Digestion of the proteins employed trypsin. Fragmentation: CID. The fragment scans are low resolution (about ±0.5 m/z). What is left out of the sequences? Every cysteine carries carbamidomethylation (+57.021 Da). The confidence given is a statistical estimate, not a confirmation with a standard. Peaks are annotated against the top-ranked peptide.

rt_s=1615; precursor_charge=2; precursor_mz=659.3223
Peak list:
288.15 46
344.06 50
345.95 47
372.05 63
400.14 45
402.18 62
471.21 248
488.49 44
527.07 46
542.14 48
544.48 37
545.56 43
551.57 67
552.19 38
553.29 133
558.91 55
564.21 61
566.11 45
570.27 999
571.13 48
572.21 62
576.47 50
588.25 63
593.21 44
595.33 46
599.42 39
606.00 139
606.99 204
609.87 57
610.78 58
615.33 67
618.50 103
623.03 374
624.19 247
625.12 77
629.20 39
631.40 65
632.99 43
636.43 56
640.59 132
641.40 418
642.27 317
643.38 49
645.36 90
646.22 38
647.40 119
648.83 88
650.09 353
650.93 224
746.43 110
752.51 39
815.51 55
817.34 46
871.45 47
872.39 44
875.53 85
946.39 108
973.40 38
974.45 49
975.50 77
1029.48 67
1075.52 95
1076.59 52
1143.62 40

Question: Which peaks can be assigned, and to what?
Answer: 344.06 (a3), 402.18 (y4), 572.21 (b5), 588.25 (y6), 645.36 (y7), 646.22 (y7 M+1), 650.09 (precursor-H2O^2), 746.43 (y8), 817.34 (b8), 875.53 (y9), 946.39 (y10), 1029.48 (b10), 1075.52 (y11), 1076.59 (y11 M+1), 1143.62 (b12)

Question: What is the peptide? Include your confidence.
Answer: NQEAETGSVIGGR (prob. 0.99)

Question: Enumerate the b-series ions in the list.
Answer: b5, b8, b10 and b12.

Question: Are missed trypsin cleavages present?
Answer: None.

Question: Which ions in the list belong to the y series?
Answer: y4, y6, y7, y8, y9, y10 and y11.